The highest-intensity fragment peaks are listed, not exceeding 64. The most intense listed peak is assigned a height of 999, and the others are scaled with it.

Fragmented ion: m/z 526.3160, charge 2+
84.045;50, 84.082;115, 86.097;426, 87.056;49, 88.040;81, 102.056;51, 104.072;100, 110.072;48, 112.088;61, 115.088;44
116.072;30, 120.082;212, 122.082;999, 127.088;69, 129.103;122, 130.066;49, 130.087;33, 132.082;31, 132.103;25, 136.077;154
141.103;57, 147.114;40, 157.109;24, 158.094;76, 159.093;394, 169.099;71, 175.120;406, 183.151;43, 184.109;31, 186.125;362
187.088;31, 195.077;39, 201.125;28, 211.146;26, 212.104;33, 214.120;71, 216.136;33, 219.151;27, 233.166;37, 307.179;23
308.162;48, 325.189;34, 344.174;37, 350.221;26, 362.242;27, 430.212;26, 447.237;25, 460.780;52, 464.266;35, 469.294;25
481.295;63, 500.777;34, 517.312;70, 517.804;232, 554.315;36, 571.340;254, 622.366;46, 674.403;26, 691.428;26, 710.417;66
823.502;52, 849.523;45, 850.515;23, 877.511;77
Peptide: NPLRPLWR [0.99]
Mass error: +8.3 ppm
Explained intensity: 46%
Bond coverage: 6 of 7
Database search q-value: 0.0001
Order not shown by the fragments: P5-L6
What each peak is: 86.097 (imm. L/I); 87.056 (a1); 112.088 (imm. R-NH3); 157.109 (y1-H2O); 158.094 (y1-NH3); 159.093 (imm. W); 175.120 (y1); 183.151 (int PL-CO); 184.109 (a2); 195.077 (b2-NH3); 211.146 (int PL); 212.104 (b2); 307.179 (b3-H2O); 308.162 (b3-NH3); 325.189 (b3); 344.174 (y2-NH3); 460.780 (y7-NH3^2); 464.266 (b4-NH3); 469.294 (y7^2); 481.295 (b4); 517.312 (parent-H2O^2); 517.804 (parent-NH3^2); 554.315 (y4-NH3); 571.340 (y4); 674.403 (b6-NH3); 691.428 (b6); 710.417 (y5-NH3); 823.502 (y6-NH3); 877.511 (b7)

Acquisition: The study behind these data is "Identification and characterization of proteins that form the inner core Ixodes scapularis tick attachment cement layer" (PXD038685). Species in the dataset: Ixodes scapularis and Oryctolagus cuniculus. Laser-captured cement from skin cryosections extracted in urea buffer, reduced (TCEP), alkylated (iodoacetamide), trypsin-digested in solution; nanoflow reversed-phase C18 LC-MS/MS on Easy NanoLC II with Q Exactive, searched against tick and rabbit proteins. Sample conditions: extract: urea protein extract, trypsin digest. The sample was digested using trypsin. The measurements were made on Q Exactive HF.